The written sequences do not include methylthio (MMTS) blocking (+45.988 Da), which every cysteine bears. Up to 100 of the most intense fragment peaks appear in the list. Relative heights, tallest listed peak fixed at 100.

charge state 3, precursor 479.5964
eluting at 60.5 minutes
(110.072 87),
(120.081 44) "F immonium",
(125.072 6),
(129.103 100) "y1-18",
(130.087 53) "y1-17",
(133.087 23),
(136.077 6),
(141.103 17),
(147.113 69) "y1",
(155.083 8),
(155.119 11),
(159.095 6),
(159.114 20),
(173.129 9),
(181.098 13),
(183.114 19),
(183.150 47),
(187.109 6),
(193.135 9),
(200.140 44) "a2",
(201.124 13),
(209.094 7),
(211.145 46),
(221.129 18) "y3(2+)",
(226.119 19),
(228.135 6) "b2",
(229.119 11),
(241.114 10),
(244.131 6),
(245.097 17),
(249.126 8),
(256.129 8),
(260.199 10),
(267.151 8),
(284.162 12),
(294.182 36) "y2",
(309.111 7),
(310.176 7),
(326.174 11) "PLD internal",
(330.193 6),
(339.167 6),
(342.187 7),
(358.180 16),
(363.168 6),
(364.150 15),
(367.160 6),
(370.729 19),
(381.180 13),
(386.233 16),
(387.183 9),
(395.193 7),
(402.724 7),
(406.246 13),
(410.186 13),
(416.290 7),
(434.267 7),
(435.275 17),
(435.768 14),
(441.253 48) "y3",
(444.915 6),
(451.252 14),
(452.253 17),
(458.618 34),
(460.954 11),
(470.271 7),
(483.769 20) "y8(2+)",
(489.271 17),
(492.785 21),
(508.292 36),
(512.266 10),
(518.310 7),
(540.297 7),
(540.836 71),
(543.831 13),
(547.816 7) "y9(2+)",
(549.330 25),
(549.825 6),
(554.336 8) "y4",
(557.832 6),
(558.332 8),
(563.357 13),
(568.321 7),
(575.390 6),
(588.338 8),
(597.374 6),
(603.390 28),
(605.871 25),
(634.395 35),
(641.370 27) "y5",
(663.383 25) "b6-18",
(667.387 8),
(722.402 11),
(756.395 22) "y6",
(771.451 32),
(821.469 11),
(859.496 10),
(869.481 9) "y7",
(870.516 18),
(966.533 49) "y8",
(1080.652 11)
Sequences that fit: {"NLDKPLDSIFFK": 0.99}
Modifications: none
Elemental formula: C68H105N15O19
Error: -2.6 ppm
Matched intensity: 33%
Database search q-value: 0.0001
Protein's organism: Saccharomyces cerevisiae
Observed mass: 1435.767 Da

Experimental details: In terms of species, the sample is from Saccharomyces cerevisiae. The sample: material: mitochondria; method: Orbitrap Exploris 480, DDA positive mode. Digestion protease: trypsin.